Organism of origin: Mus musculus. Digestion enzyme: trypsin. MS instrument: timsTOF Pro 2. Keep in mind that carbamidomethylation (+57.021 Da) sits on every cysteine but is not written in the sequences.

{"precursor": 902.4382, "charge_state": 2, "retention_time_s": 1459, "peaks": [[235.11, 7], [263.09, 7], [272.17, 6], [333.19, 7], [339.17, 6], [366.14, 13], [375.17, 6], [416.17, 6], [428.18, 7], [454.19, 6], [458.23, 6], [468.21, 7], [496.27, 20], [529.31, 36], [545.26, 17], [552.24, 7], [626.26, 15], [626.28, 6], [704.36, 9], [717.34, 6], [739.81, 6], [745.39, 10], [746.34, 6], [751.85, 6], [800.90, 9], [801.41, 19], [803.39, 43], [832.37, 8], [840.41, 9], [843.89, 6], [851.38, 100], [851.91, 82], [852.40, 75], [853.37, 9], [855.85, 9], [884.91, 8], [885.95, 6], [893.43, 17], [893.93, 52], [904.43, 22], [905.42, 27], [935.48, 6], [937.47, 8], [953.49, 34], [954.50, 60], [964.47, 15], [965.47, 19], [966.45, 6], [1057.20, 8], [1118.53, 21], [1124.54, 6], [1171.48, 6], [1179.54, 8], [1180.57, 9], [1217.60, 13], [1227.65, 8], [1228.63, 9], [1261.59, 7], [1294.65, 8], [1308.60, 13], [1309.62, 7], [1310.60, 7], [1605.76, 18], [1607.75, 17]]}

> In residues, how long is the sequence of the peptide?
Residue count: 15.

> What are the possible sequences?
TPPSLENTLPQCYQR
Estimated probability: 99%

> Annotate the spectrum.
{"851.38": "y6", "851.91": "y14++", "893.93": "precursor-NH3++", "803.39": "y13++", "953.49": "b9", "496.27": "b5", "1605.76": "y13", "893.43": "precursor-H2O++", "626.26": "y4", "964.47": "y7", "1308.60": "y10", "840.41": "b8", "1179.54": "y9", "746.34": "y12-NH3++", "935.48": "b9-H2O"}

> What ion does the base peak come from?
Assignment for m/z 851.38: y6, i.e. the last 6 residues (PQCYQR), charge 1+.

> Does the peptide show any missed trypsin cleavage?
No.